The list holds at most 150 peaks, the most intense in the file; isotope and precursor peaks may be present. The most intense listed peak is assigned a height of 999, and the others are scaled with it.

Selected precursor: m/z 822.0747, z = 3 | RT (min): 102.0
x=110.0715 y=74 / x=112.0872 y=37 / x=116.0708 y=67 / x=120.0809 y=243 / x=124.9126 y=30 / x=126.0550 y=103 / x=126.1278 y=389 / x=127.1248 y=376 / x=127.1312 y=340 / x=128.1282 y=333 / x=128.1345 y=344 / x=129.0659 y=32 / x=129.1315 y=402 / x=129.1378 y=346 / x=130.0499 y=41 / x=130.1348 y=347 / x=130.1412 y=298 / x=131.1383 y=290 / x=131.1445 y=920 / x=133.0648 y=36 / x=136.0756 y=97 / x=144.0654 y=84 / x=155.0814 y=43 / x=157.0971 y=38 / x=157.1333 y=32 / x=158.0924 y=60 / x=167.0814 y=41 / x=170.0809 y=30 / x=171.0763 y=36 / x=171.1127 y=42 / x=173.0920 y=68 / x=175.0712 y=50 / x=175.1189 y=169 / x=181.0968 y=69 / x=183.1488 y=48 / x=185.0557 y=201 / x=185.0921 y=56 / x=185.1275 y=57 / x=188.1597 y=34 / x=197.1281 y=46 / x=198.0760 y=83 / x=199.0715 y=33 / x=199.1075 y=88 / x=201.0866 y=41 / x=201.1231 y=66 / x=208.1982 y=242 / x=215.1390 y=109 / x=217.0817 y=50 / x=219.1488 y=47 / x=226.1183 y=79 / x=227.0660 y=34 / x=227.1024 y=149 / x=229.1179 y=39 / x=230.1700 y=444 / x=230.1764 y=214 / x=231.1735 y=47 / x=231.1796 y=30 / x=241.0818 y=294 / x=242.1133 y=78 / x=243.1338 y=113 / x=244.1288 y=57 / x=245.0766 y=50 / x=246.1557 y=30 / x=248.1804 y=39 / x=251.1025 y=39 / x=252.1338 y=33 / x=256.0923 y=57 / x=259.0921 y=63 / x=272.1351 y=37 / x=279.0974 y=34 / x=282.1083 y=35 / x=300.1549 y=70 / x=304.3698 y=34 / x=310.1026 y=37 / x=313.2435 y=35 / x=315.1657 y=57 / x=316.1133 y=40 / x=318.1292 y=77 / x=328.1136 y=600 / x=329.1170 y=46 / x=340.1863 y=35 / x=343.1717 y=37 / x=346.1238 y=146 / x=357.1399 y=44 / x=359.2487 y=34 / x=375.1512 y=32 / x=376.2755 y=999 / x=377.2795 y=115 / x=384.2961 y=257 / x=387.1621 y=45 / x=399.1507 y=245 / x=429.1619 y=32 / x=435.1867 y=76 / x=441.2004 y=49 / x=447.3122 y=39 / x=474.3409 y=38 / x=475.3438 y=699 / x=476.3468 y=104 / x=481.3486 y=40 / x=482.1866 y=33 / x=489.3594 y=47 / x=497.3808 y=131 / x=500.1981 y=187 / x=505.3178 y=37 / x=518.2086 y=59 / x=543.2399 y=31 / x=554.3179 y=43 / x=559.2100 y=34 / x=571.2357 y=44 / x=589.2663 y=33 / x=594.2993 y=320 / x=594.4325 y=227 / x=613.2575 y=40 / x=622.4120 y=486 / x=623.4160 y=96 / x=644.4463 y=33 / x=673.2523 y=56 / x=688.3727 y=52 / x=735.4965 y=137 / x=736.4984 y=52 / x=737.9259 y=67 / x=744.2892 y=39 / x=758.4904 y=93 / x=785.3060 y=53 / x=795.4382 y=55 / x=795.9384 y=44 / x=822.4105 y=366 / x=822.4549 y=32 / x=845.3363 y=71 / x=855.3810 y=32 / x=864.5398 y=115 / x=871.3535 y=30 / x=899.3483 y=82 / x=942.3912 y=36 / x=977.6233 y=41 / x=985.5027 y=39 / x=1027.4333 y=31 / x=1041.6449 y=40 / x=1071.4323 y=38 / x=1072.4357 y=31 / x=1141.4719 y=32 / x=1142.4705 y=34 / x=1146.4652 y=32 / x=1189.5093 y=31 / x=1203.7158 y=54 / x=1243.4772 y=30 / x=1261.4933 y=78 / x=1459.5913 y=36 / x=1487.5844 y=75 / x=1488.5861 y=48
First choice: [Acetyl]-TDSATANGDDRDPEIELFVK[TMT6plex]
Match confidence: near certain
Could also be: none in contention
PTMs: acetylation on the N-terminus and a TMT 6/10/11-plex tag on K20 | Precursor error: +2.2 ppm | Matched intensity: 66% | Backbone bonds with an ion: 14 of 19 | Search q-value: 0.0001 | Source protein: Isoform 1 of Chloride intracellular channel protein 5 (CLIC5, Q9NZA1-2) | Location: 2-21 | Precursor neutral mass: 2463.202 Da | Order not shown by the fragments: A4-T5, A6-D9, P13-E14
Peak assignments:
y1+	376.28
tag reporter	131.14
y2+	475.34
b3-H2O+	328.11
y3+	622.41
cleaved tag	230.17
tag reporter	129.13
tag reporter	126.13
tag reporter	127.12
tag reporter	130.13
tag reporter	129.14
tag reporter	128.13
tag reporter	127.13
tag reporter	128.13
tag reporter	130.14
b2-H2O+	241.08
tag reporter	131.14
b4-H2O+	399.15
imm. F	120.08
b5-H2O+	500.20
int PE	227.10
b3+	346.12
y4+	735.50
y1+ iso1	377.28
y5+	864.54
int EI	243.13
int EI-CO	215.14
y2+ iso1	476.35
y3+ iso1	623.42
int PE-CO	199.11
b1+	144.07
int ATA-H2O	226.12
b12+	1261.49
a3+	318.13
b14+	1487.58
int AT	173.09
y10++	737.93
a1+	116.07
b2+	259.09
b5+	518.21
int ATA	244.13
y11++	795.44
y8+	1203.72
y4+ iso1	736.50
b14+ iso1	1488.59
cleaved tag iso1	231.17
b3-H2O+ iso1	329.12
int DDR	387.16
b6-H2O+	571.24
y11++ iso1	795.94
int AT-H2O	155.08
y6+	977.62
imm. R-NH3	112.09
int DR	272.14
a14+	1459.59
int PEI	340.19
y1-NH3+	359.25
b11+	1146.47
int DSAT	375.15
b12-H2O+	1243.48

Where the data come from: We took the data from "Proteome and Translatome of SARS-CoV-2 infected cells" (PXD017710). Biological source: Homo sapiens. The sample: run type: fraction series; material: cells; fraction: 1. Peptides were generated by digestion with trypsin. The fragmentation method was HCD, and the measurements were made on Q Exactive HF.